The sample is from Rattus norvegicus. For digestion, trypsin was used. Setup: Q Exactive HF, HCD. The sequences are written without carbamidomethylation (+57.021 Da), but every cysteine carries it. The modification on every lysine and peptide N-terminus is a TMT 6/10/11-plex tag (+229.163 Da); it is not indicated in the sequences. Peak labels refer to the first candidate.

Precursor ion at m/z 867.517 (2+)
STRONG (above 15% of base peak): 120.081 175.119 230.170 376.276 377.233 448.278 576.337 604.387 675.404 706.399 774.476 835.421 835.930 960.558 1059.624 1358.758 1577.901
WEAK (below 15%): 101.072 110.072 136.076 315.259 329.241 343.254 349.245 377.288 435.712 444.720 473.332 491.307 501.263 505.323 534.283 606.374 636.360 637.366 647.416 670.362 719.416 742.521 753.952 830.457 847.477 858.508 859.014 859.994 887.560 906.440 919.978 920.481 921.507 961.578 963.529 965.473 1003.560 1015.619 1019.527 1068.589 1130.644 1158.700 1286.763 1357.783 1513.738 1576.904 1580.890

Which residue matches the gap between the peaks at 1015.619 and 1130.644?
It works out to 115.025, which fits aspartate (D) (residue mass 115.027).

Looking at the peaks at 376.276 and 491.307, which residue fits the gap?
Gap of 115.031 observed, consistent with residue mass 115.027 for aspartate (D).

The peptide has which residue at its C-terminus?
K = lysine.

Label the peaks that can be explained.
- y1, 376.28
- y2, 491.31
- y3, 604.39
- y4, 719.42
- y5, 847.48
- y6, 960.56
- y7, 1059.62
- y8, 1158.70
- y9, 1286.76
- y10, 1357.78
- b2, 448.28
- b3, 576.34
- b4, 675.40
- b5, 774.48
- b6, 887.56
- b7, 1015.62
- b8, 1130.64
- b10, 1358.76
- y5-NH3, 830.46
- a1, 349.25
- precursor-H2O²⁺, 858.51
- precursor-NH3²⁺, 859.01
- Q immonium, 101.07
- F immonium, 120.08
- tag ion, 230.17

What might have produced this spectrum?
#1 FAQVVLQDLDK: very high, 99%

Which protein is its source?
Heat shock 70 kDa protein 14 (Hspa14, Q6AYB4), residues 458 to 468.

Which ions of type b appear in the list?
b2, b3, b4, b5, b6, b7, b8 and b10.

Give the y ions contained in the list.
y1, y2, y3, y4, y5, y6, y7, y8, y9 and y10.

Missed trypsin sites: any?
No missed sites.